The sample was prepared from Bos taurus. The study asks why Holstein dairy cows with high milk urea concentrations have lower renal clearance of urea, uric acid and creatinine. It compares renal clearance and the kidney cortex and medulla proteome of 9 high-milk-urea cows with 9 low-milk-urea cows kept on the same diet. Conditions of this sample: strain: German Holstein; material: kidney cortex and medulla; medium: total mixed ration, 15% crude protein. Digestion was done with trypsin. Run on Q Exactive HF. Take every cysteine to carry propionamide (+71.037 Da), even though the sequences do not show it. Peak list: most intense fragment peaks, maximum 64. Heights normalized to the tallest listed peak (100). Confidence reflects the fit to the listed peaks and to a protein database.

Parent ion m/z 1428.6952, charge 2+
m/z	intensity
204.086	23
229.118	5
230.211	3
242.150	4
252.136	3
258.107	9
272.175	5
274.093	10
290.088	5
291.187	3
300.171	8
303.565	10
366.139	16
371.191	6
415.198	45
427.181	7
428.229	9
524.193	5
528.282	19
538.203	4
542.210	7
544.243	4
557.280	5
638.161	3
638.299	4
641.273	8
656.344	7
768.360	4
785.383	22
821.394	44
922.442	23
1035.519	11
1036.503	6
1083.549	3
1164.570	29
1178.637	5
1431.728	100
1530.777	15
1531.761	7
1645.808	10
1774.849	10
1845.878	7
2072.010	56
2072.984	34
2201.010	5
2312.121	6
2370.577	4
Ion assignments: y6+ (821.394), y7+ +T (922.442), y8+ +I (1035.519), y9+ +E (1164.570), y12+ +PAV (1431.728), y13+ +V (1530.777), y14+ +D (1645.808), y15+ +E (1774.849), y16+ +A (1845.878), y18+ +PE (2072.010), y18++ (1036.503), y19+ +E (2201.010), b2+ +DI (229.118), b3+ +W (415.198), b4+ +I (528.282), b5+ +Q (656.344), b6+ +E (785.383), b6-NH3+ (768.360), internal IQ (242.150), internal QE (258.107), internal IW-CO (272.175), internal IW (300.171), internal IQE (371.191), internal EPEA (427.181), internal WIQ (428.229), internal PEAED (542.210), internal PEAEDV (641.273)
Suggested sequence: DIWIQEPEAEDVPAVEITPSFWER (very high)
Mass error: +3.7 ppm
Bond coverage: 14 of 23
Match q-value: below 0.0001
Observed mass: 2855.376 Da